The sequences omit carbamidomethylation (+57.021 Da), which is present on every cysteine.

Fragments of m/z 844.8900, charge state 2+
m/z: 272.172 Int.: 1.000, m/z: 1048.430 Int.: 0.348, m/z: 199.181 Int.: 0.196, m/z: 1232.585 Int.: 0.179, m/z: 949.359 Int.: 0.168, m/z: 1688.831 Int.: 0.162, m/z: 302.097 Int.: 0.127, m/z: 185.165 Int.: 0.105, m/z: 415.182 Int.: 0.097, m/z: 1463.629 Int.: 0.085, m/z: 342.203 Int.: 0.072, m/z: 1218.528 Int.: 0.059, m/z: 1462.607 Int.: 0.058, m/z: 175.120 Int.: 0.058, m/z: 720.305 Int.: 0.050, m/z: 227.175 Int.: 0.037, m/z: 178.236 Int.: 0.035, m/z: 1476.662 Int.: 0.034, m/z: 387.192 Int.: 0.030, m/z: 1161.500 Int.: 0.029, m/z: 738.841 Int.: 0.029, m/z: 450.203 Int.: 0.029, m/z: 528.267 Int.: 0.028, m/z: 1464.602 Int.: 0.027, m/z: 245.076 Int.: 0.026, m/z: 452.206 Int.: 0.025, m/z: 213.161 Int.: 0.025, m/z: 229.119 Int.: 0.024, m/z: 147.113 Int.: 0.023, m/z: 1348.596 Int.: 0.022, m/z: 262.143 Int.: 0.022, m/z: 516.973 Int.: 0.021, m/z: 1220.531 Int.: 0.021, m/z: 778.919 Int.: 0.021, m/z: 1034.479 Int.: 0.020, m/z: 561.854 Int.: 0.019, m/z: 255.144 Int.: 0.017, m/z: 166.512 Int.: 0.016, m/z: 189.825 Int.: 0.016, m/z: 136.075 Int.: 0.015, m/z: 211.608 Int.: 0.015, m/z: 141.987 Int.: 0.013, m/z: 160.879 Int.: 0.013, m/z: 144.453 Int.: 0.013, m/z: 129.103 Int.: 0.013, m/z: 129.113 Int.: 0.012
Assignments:
- y1 +R, 175.120
- y2 +P, 272.172
- y3 +D, 387.192
- y5 +W[+31.9898]D, 720.305
- y7 +ND, 949.359
- y8 +V, 1048.430
- y9 +I, 1161.500
- y10 +G, 1218.528
- y12 +DE, 1462.607
- b2 +LI, 227.175
- b3 +D, 342.203
- b5 +EG, 528.267
- y2-NH3, 255.144
- a2, 199.181
- IV-CO internal, 185.165
- IV internal, 213.161
- ID internal, 229.119
- DE internal, 245.076
- DEG internal, 302.097
- IDEG internal, 415.182
- imm. R, 129.113
Best candidate: LIDEGIVNDW[+31.9898]DDPR (prob. 0.85)
Mods: dioxidation on W10; Molecular formula: C72H109N19O28; Mass error: -2.1 ppm; Bond coverage: 10 of 13; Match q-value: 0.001; Protein match: Probable glutamine--tRNA ligase (LOC113508384, A0A7E5X451); Location: 509-522; Neutral mass: 1687.765 Da; Stretches of unproven order: N8-D9, W10-D11

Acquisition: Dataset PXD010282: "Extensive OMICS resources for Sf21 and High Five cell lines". Organisms in this study: Spodoptera frugiperda and Trichoplusia ni. Experimental condition: strain: High Five; material: cells; extract: tryptic peptides, high pH reversed-phase prefractionated; method: MaxQuant Andromeda peak list, HCD FTMS. Peptides were produced with trypsin as the protease. Multiply charged fragments may be listed at their singly charged m/z, since the data were charge-deconvoluted.